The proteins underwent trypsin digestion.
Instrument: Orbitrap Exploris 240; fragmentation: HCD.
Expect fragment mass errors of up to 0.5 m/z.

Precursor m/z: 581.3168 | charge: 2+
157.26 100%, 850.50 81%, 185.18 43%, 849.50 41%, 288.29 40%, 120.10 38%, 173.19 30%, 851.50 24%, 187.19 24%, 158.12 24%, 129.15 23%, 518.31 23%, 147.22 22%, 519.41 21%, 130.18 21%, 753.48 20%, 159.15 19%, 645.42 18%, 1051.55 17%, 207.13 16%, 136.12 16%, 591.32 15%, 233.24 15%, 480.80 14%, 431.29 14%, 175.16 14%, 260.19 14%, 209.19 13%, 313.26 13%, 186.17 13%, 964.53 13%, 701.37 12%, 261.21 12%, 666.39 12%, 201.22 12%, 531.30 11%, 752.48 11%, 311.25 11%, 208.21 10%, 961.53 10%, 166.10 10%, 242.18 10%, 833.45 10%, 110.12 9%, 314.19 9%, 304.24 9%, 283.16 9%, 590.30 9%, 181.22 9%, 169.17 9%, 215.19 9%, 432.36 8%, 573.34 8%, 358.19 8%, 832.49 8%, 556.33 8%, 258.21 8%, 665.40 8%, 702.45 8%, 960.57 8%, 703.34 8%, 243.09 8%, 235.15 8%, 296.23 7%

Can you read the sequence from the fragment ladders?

For precursor m/z 581.3168 and charge 2+: neutral mass 1160.619 Da.

Take water plus a proton (19.018) as the start and read the y series from the C-terminus:
y1 147.22: +128.20 = K/Q
y2 260.19: +112.97 = L/I
y4 431.29: +171.10 = a gap consistent with G + N
y5 518.31: +87.02 = S
y6 665.40: +147.09 = F
y7 752.48: +87.08 = S
y8 849.50: +97.02 = P
From the final y ion to the whole peptide (MH+): 312.13 = a gap consistent with R + R

b series (read from the N-terminus; start 1.007, a proton):
b2 185.18: +184.17 = a gap consistent with A + L/I, or P + S
b3 313.26: +128.08 = K/Q

What the steps support is (184.17 Da)(K/Q)PSFS(171.10 Da)L(K/Q); they leave the rest open. Leu and Ile weigh the same, so both are written L.

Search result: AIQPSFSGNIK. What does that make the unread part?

184.17 Da is AI, whose residues add up to 184.121.
171.10 Da is GN, whose residues add up to 171.064.
Whole peptide: calculated 1160.619 Da, measured 1160.619.

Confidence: 99%
Assigned peaks: 120.10 -> Imm-F; 129.15 -> y1-H2O; 147.22 -> y1; 157.26 -> a2; 185.18 -> b2; 242.18 -> y2-H2O; 260.19 -> y2; 296.23 -> b3-NH3; 313.26 -> b3; 431.29 -> y4; 518.31 -> y5; 665.40 -> y6; 752.48 -> y7; 832.49 -> y8-NH3; 849.50 -> y8; 960.57 -> y9-NH3